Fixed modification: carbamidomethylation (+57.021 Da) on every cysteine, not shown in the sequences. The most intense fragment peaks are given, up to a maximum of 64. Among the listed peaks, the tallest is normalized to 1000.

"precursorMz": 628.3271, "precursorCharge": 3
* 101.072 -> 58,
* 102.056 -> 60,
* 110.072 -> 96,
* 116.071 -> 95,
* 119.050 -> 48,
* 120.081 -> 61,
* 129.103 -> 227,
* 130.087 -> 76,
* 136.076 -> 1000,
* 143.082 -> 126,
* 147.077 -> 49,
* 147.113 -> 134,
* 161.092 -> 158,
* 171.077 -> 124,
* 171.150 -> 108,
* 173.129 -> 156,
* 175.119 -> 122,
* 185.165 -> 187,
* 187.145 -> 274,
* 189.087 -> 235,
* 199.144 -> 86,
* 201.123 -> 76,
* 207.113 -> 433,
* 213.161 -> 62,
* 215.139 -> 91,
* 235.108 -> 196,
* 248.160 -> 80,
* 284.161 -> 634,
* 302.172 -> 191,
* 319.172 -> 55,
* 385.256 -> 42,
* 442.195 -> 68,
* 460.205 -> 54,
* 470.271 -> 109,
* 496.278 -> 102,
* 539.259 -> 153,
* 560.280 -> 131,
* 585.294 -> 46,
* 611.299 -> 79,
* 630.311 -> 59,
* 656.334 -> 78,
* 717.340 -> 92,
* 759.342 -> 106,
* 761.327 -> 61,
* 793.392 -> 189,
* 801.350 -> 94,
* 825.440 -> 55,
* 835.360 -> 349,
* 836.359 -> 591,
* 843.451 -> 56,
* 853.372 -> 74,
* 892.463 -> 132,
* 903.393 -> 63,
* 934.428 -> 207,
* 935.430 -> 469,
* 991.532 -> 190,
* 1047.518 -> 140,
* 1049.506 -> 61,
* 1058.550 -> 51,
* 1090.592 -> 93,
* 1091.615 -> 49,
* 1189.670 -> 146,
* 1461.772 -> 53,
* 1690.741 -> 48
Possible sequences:
1. YASTGDVVVVVHADHSVK 0.99
Chemical formula: C83H131N23O27; Monoisotopic mass: 1881.9585 Da; Explained intensity: 34%; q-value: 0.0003; Stretches of unproven order: Y1-A2, S3-V7, H15-V17
Annotation: 147.11 is y1, 470.27 is y4, 585.29 is y5, 656.33 is y6, 793.39 is y7, 892.46 is y8, 991.53 is y9, 496.28 is y9++, 1189.67 is y11, 235.11 is b2, 1090.59 is b11, 129.10 is y1-H2O, 130.09 is y1-NH3, 207.11 is a2, 110.07 is imm(H), 136.08 is imm(Y)

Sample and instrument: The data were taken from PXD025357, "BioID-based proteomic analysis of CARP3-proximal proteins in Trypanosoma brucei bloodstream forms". The sample was sourced from Trypanosoma brucei. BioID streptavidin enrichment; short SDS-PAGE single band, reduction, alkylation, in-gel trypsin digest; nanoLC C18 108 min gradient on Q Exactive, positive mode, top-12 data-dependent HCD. The protease used was trypsin. The mass spectrometer was Q Exactive. Peaks come from MaxQuant's processed lists, in which most multiply charged fragments are given as 1+.